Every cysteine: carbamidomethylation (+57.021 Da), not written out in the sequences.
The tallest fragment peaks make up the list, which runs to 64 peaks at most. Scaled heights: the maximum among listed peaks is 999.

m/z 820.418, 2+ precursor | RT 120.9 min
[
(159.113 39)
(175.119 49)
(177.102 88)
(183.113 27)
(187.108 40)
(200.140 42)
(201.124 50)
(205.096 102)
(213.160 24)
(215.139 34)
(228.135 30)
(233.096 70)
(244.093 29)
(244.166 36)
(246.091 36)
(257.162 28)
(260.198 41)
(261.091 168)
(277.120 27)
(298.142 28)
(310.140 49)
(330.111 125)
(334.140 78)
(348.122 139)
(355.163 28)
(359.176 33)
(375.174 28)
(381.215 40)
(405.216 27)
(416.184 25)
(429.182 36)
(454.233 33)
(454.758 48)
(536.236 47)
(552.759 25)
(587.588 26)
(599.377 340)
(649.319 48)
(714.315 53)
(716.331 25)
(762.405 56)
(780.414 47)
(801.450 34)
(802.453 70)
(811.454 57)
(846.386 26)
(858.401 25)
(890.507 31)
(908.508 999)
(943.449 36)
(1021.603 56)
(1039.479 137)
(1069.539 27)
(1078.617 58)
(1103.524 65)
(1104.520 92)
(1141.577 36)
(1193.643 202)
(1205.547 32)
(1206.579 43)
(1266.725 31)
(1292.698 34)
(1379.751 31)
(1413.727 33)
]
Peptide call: MESVN(deam)GLPPDPEILK (confidence 99%)
Share of listed intensity explained: 60%
Protein's organism: Aquifex aeolicus
Measured neutral mass: 1638.821 Da
Residues whose order the peaks leave open: M1-E2, P9-D10, P11-I13, L14-K15
Fragment annotation: 159.113 is internal SV-CO, 187.108 is internal SV, 233.096 is a2, 260.198 is y2, 261.091 is b2, 310.140 is internal PPD, 330.111 is b3-H2O, 348.122 is b3, 429.182 is b4-H2O, 454.758 is y8^2, 536.236 is internal PPDPE, 599.377 is y5, 649.319 is internal PPDPEI, 714.315 is b7-H2O, 811.454 is y7, 890.507 is y8-H2O, 908.508 is y8, 1021.603 is y9, 1078.617 is y10, 1193.643 is y11, 1292.698 is y12, 1379.751 is y13

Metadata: Taxonomy: Aquifex aeolicus. Sample conditions: strain: VF5; material: cells; medium: SME mineral medium with thiosulfate under H2/CO2; time: late exponential phase; extract: total protein extract (5% SDS), S-Trap digestion. Proteolysis was carried out with trypsin. Instrument: Q Exactive, HCD.